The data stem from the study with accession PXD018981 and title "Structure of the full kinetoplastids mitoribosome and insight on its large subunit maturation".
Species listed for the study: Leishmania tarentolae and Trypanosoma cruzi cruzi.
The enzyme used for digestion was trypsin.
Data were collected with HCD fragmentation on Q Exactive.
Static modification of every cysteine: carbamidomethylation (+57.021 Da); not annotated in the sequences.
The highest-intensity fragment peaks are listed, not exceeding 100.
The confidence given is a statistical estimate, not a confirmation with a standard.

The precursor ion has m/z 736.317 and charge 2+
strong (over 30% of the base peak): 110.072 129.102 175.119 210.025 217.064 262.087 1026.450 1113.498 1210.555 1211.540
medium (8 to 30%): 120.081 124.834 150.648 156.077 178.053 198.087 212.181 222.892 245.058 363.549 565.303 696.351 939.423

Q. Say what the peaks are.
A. {"y1": 175.12, "y5": 565.30, "y6": 696.35, "y8": 939.42, "y9": 1026.45, "y10": 1113.50, "y11": 1210.56, "b2": 262.09, "b2-CH4SO": 198.09, "b2-NH3": 245.06, "immonium F": 120.08}

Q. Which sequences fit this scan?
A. M[+15.9949]NPSSNEMGSVFR
Chance of being right: 99%

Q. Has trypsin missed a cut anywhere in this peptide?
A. Missed cleavages: none.

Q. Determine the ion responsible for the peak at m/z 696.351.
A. It is y6 at m/z 696.351: the last 6 residues (MGSVFR), charge 1+.